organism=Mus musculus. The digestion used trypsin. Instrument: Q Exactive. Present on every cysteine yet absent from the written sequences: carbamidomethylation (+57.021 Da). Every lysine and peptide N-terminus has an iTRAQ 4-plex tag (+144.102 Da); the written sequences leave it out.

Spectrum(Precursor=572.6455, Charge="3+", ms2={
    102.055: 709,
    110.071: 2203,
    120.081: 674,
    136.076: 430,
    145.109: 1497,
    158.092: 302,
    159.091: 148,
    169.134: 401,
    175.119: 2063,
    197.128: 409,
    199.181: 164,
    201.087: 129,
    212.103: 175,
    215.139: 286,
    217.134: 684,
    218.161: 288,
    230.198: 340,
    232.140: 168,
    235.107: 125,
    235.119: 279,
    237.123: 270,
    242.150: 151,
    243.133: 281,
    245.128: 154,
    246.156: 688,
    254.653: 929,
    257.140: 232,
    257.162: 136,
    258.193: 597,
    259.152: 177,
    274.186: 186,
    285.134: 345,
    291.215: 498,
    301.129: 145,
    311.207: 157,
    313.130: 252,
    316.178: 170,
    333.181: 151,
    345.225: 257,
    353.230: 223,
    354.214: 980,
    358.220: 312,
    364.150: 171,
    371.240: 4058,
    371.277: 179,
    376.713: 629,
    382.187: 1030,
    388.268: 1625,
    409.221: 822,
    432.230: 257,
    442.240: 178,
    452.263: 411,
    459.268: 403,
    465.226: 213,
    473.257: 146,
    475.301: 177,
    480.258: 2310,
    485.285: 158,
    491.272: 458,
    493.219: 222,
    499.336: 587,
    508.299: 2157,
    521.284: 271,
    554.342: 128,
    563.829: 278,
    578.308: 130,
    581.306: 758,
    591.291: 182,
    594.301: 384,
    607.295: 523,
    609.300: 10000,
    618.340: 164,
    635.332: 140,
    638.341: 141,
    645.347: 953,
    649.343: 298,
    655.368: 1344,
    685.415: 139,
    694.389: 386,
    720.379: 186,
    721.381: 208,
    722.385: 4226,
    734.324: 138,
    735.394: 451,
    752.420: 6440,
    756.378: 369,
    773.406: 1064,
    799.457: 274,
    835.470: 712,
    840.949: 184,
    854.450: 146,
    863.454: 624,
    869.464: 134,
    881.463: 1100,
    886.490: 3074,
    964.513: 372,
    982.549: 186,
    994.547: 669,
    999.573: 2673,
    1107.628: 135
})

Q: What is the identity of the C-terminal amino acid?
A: Arginine, R.

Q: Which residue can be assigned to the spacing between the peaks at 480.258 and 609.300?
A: For a gap of 129.042, the match is glutamate (E), with residue mass 129.043.

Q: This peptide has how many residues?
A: 13 residues.

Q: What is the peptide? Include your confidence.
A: TYAEILEPFHPVR
Conf.: 0.99
Runners-up: nothing close

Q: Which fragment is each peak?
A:
immonium E 102.055
immonium H 110.071
immonium F 120.081
immonium Y 136.076
cleaved tag 145.109
y1-NH3 158.092
int PV-CO 169.134
y1 175.119
int PV 197.128
int AE 201.087
int EI-CO 215.139
int PF-CO 217.134
a1 218.161
int YA 235.107
int HP 235.119
int EI 243.133
int PF 245.128
b1 246.156
y4 2+ 254.653
int FH-CO 257.140
y2-NH3 257.162
y2 274.186
int FH 285.134
y3-H2O 353.230
y3-NH3 354.214
int YAE 364.150
y3 371.240
y6 2+ 376.713
int PFH 382.187
b2 409.221
y7-H2O 2+ 432.230
a3 452.263
b3 480.258
y4-NH3 491.272
y4 508.299
int PFHPV 578.308
a4 581.306
b4-H2O 591.291
b4 609.300
y5-NH3 638.341
y5 655.368
a5 694.389
b5 722.385
y6-NH3 735.394
y6 752.420
b6 835.470
y7-H2O 863.454
y7 881.463
b7 964.513
y8 994.547
y9 1107.628

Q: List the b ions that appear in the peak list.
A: b1, b2, b3, b4, b5, b6 and b7.

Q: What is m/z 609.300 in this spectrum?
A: The peak at m/z 609.300 comes from b4, that is, the first 4 residues (TYAE), charge 1+.